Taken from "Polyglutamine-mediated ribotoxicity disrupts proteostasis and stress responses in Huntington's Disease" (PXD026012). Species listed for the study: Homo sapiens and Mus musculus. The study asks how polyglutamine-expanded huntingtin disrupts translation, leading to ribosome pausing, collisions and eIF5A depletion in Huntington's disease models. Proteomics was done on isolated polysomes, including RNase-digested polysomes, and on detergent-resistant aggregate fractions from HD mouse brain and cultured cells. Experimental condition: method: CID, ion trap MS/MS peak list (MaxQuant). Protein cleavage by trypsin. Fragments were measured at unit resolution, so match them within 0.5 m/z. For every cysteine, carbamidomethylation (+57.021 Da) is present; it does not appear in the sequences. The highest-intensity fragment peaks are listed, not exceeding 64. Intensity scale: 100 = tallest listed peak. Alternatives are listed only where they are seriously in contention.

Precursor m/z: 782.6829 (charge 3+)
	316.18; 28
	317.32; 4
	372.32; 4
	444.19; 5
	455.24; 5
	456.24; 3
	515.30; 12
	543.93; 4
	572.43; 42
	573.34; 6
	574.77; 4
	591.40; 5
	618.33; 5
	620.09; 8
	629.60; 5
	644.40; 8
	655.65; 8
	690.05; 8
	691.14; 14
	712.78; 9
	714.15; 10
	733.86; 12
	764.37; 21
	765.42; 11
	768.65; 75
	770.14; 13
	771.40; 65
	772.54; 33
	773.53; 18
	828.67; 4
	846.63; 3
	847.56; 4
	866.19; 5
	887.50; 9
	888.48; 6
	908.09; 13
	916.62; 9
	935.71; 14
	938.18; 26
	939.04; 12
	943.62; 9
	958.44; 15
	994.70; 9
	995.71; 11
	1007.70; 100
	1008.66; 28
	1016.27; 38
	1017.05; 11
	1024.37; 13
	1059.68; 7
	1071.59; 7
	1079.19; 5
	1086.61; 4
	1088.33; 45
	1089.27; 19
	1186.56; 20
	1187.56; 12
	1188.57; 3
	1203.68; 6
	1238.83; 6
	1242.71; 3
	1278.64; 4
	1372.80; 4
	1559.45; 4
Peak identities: y3+ 316.18 | y5+ 515.30 | y6+ 644.40 | y9+ 887.50 | y10+ 958.44 | y11+ 1086.61 | y11++ 543.93 | y12++ 572.43 | y17++ 866.19 | y19++ 938.18 | y20++ 995.71 | y21++ 1024.37 | y22++ 1059.68 | b19++ 916.62 | b21++ 1016.27 | b23+++ 733.86 | b5-NH3+ 455.24 | y23++ or b11+ 1088.33 | y9+ iso1 888.48
ID: K[Carbamyl]GAGDGSDEEVDGKADGAEAKPAE
Probability: 55%
Other contenders: [Carbamyl]-KGAGDGSDEEVDGKADGAEAKPAE - 30%
Too few site-determining ions to place the modification firmly.
Protein match: Myosin-9 (MYH9, P35579); Protein positions: 1937-1960; Organism: Homo sapiens